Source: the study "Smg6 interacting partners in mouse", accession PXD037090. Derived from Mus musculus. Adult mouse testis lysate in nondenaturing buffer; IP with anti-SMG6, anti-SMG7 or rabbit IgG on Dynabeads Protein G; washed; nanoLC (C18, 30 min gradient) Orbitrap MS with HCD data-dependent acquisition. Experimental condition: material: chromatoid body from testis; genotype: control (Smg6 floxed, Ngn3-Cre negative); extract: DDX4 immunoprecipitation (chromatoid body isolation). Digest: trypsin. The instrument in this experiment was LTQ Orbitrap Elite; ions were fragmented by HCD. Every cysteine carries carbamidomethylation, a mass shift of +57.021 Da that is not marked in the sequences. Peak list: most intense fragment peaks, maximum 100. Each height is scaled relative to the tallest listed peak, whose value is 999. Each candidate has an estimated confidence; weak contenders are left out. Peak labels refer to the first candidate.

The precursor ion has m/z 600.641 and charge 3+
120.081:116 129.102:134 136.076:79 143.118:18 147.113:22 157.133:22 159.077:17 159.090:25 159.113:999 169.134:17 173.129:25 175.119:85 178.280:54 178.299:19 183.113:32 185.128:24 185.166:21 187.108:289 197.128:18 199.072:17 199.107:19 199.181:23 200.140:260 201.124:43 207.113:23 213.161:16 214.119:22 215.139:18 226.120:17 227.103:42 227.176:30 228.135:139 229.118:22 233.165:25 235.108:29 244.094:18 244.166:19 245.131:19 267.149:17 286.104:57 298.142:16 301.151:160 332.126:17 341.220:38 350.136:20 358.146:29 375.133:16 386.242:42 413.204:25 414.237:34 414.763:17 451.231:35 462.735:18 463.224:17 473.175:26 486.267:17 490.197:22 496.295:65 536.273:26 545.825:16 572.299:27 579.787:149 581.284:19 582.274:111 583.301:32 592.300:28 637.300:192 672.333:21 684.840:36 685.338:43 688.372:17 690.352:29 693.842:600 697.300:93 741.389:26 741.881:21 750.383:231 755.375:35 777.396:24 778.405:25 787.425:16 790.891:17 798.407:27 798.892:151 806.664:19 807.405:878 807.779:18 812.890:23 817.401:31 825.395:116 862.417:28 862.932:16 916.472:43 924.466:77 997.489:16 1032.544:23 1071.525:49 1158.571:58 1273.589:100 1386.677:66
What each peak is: 175.119 (y1 +R) | 451.231 (y3 +FE) | 226.120 (y3 2+) | 582.274 (y4 +M) | 697.300 (y5 +D) | 825.395 (y6 +K) | 413.204 (y6 2+) | 924.466 (y7 +V) | 462.735 (y7 2+) | 1071.525 (y8 +F) | 536.273 (y8 2+) | 1158.571 (y9 +S) | 579.787 (y9 2+) | 1273.589 (y10 +D) | 637.300 (y10 2+) | 1386.677 (y11 +L) | 693.842 (y11 2+) | 750.383 (y12 2+ +I) | 807.405 (y13 2+ +N) | 187.108 (b2 +SV) | 301.151 (b3 +N) | 414.237 (b4 +I) | 684.840 (y11-H2O 2+) | 685.338 (y11-NH3 2+) | 798.407 (y13-H2O 2+) | 798.892 (y13-NH3 2+) | 159.113 (a2) | 386.242 (a4) | 199.181 (int(IL-CO)) | 200.140 (int(NI-CO)) | 201.124 (int(LD-CO)) | 207.113 (int(SF-CO)) | 214.119 (int(VN)) | 227.176 (int(IL)) | 228.135 (int(NI)) | 229.118 (int(LD)) | 235.108 (int(SF)) | 332.126 (int(DSF-H2O)) | 341.220 (int(NIL)) | 350.136 (int(DSF)) | 120.081 (immonium F)
Ranking:
- SVNILDSFVKDMFER - 0.90
Modifications: none
Formula: C80H126N20O25S
Bond coverage: 12 of 14
Observed mass: 1798.901 Da
Stretches of unproven order: S1-V2, F13-E14